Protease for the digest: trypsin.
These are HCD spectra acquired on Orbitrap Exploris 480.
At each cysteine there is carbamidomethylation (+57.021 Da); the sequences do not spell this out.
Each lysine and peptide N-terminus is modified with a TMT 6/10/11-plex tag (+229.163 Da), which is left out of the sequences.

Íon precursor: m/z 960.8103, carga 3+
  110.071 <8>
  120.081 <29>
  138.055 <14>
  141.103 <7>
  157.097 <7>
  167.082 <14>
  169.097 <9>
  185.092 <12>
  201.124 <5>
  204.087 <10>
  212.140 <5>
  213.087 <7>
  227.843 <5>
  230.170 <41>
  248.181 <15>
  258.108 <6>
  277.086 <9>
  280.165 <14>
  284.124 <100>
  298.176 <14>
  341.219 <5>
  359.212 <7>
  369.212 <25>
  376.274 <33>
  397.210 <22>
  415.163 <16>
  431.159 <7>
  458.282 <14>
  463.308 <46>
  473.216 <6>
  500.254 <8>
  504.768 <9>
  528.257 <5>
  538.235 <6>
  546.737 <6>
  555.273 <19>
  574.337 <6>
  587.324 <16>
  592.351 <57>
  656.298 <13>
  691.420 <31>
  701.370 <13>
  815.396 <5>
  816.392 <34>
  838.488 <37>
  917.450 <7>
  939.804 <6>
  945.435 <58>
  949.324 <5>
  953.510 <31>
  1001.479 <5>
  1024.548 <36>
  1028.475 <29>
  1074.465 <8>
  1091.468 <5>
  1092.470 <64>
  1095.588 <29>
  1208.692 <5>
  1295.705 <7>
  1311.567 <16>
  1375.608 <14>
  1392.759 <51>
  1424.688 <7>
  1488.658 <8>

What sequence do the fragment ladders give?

The precursor appears at m/z 960.8103 with charge 3+; its neutral mass is 2879.409 Da.

The y series is read from the C-terminus and starts from water plus a proton (19.018):
y1 376.274: +357.256 = K(+229.16)
y2 463.308: +87.034 = S
y3 592.351: +129.043 = E
y4 691.420: +99.069 = V
y5 838.488: +147.068 = F
y6 953.510: +115.022 = D
y7 1024.548: +71.038 = A
y8 1095.588: +71.040 = A
y10 1295.705: +200.117 = maybe L/I + S, or T + V; order not shown
y11 1392.759: +97.054 = P
Delta (MH+ - last y): 1487.66 = an open gap

Start at 1.007 (a proton) and follow the b series from the N-terminus:
b1 359.212: +358.205 = E with the terminal +229.16
b2 458.282: +99.070 = V
b3 587.324: +129.042 = E
b4 701.370: +114.046 = N
b5 816.392: +115.022 = D
b6 945.435: +129.043 = E
b7 1092.470: +147.035 = M(+15.99)
b? 1488.658: +396.188 = an open gap

Combined: EVENDEM(+15.99)<396.188>P<200.117>AADFVESK. These steps give only the mass of each gap.

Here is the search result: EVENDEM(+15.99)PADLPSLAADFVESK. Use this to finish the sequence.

396.188 Da is PADL, whose residues add up to 396.201.
200.117 Da is SL, whose residues add up to 200.116.
Its calculated mass is 2879.415 Da, and the precursor gives 2879.409.

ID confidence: confident
Matched peaks:
120.081	Imm-F
141.103	internal-PA-CO
157.097	internal-PS-CO
167.082	internal-PS-H2O
169.097	internal-PA
185.092	internal-PS
201.124	internal-SL
230.170	cleaved tag
258.108	internal-AAD
277.086	internal-EM(+15.99)
280.165	internal-LPS-H2O
284.124	internal-PAD
298.176	internal-LPS
359.212	b1
369.212	internal-PSLA
376.274	y1
397.210	internal-PADL
431.159	internal-M(+15.99)PAD
458.282	b2
463.308	y2
574.337	y3-H2O
587.324	b3
592.351	y3
691.420	y4
701.370	b4
816.392	b5
838.488	y5
945.435	b6
953.510	y6
1024.548	y7
1028.475	b7-CH4SO
1074.465	b7-H2O
1092.470	b7
1095.588	y8
1295.705	y10
1392.759	y11
1488.658	b11